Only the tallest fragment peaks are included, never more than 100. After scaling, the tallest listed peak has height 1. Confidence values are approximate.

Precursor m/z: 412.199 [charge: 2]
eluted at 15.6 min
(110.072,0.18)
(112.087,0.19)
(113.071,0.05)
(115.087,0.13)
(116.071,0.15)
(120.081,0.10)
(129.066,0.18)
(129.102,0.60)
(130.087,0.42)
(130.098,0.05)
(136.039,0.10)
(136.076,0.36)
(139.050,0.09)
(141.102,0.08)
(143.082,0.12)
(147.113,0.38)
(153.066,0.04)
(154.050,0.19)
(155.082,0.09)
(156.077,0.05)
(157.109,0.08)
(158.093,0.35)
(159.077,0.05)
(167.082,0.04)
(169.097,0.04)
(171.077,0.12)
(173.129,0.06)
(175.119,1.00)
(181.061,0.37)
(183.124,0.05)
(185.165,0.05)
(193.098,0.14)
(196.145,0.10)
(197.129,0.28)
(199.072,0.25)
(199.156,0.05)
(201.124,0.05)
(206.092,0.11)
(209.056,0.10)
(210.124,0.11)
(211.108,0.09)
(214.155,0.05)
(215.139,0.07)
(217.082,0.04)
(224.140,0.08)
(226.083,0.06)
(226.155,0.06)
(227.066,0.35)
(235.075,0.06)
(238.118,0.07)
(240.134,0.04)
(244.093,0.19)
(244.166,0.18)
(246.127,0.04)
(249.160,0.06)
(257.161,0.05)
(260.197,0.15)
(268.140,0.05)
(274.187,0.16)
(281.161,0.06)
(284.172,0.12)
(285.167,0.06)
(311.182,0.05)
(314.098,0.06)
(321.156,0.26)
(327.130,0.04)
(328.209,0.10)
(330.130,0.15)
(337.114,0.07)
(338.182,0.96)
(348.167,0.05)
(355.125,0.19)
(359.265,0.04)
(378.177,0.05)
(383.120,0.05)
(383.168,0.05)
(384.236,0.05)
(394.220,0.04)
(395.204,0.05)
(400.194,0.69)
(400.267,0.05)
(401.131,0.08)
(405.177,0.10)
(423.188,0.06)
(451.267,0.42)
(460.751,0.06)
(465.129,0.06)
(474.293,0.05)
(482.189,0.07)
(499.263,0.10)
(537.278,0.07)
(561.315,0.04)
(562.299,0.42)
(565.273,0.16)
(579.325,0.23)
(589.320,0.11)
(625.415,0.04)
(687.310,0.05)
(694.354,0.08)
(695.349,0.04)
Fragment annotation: 147.11 -> y1, 260.20 -> y2, 359.27 -> y3, 474.29 -> y4, 589.32 -> y5, 235.08 -> b2, 465.13 -> b4, 129.10 -> y1-H2O, 130.09 -> y1-NH3, 171.08 -> b2-CH4SO, 401.13 -> b4-CH4SO
Top hit: SM[Oxidation]DDVIK (90%)
Mods: oxidation on M2 | Bond coverage: 5 of 6 | Protein match: Aldehyde dehydrogenase, cytosolic 1 (Aldh1a7, O35945) | Species: Mus musculus | Observed mass: 822.383 Da | Stretches of unproven order: S1-M2

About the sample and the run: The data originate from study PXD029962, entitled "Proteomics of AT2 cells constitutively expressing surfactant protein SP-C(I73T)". Origin (species): Mus musculus. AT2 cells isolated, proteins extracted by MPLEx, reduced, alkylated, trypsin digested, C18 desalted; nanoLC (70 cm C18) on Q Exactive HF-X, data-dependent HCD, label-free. The sample: strain: C57BL/6J; material: isolated lung alveolar type 2 cells; genotype: wild type (WT/CreERT). The protein sample was treated with trypsin for digestion. Fragmentation was carried out by HCD.